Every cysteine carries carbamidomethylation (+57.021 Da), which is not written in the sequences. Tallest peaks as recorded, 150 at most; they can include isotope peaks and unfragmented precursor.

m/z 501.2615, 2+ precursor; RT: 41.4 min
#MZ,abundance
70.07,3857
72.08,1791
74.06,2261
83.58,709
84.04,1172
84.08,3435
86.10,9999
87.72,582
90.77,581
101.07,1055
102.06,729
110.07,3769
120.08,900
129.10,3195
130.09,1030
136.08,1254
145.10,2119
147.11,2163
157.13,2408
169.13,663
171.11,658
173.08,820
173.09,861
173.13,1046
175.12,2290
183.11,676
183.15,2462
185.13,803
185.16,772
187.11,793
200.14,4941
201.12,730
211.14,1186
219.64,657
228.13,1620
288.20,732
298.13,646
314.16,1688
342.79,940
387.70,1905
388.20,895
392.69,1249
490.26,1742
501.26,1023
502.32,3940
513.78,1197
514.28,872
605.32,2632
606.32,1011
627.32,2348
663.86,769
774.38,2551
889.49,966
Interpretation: NIFHVSER, 98%
Mods: none
Molecular formula: C44H68N14O13
Calculated mass: 1000.5090 Da
Precursor error: -0.6 ppm
Intensity explained: 43%
Cleavages seen: 4 of 7
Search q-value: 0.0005
Taxon: Bacillus atrophaeus
Precursor neutral mass: 1000.508 Da
Marked peaks:
175.12	y1
490.26	y4
627.32	y5
314.16	y5++
774.38	y6
387.70	y6++
228.13	b2
200.14	a2
187.11	int. VS
72.08	immonium V
84.04	immonium E-H2O
86.10	immonium L/I
102.06	immonium E
110.07	immonium H
120.08	immonium F
388.20	y6++ iso1

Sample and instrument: The material is from Bacillus atrophaeus ATCC 9372. Protein digestion was performed with trypsin. The mass spectrometer used for acquisition was Q Exactive HF.